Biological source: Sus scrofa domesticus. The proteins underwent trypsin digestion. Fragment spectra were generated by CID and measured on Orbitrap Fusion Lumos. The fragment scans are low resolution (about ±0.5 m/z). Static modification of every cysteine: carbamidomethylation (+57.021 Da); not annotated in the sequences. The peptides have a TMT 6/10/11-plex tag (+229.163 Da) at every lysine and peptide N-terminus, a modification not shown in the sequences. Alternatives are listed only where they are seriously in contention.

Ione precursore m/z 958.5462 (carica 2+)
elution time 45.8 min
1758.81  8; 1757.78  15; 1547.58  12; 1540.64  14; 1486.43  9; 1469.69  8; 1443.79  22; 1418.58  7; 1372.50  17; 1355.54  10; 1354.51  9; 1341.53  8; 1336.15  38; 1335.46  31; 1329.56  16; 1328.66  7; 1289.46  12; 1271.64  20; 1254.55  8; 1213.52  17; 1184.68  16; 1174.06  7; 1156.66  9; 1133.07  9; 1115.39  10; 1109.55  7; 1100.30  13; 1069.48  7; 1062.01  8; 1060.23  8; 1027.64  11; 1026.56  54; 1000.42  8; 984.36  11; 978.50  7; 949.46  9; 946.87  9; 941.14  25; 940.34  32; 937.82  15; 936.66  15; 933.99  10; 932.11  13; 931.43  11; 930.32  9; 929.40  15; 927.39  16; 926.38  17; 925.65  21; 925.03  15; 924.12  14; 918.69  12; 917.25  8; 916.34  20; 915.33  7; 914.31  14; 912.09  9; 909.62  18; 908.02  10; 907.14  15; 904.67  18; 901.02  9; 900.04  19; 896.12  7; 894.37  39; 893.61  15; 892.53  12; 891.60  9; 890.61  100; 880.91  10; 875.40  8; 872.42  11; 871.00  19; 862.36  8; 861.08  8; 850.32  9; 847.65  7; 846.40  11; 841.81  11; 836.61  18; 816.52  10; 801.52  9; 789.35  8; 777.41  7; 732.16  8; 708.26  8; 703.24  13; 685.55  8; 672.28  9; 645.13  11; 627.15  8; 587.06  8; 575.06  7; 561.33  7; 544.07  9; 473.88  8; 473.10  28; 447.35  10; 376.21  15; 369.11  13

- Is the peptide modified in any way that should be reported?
  No, nothing to report.

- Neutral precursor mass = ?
  The neutral mass is 1915.078 Da, from (m/z − 1.00728) × 2.

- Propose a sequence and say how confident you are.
  - QDATSGTPLLQQAK: very high, 99%

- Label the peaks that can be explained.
  1026.56 [y7+]; 473.10 [b2+]; 1443.79 [y12+]; 1271.64 [y10+]; 1213.52 [b10+]; 1184.68 [y9+]; 929.40 [y6+]; 376.21 [y1+]; 1540.64 [b13+]; 703.24 [y4+]; 1027.64 [y7+ iso1]; 645.13 [b4+]; 872.42 [b7-H2O+]; 447.35 [y2+]; 816.52 [y5+]; 949.46 [precursor-H2O++]; 930.32 [y6+ iso1]; 544.07 [b3+]; 1341.53 [b11+]; 1469.69 [b12+]; 789.35 [b6+]; 862.36 [a7+]; 627.15 [b4-H2O+]; 732.16 [b5+]; 1254.55 [y10-NH3+]; 1109.55 [y8-H2O+]

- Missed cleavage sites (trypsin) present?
  None present.

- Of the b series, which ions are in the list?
  b2, b3, b4, b5, b6, b10, b11, b12 and b13.

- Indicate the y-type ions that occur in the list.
  y1, y2, y4, y5, y6, y7, y9, y10 and y12.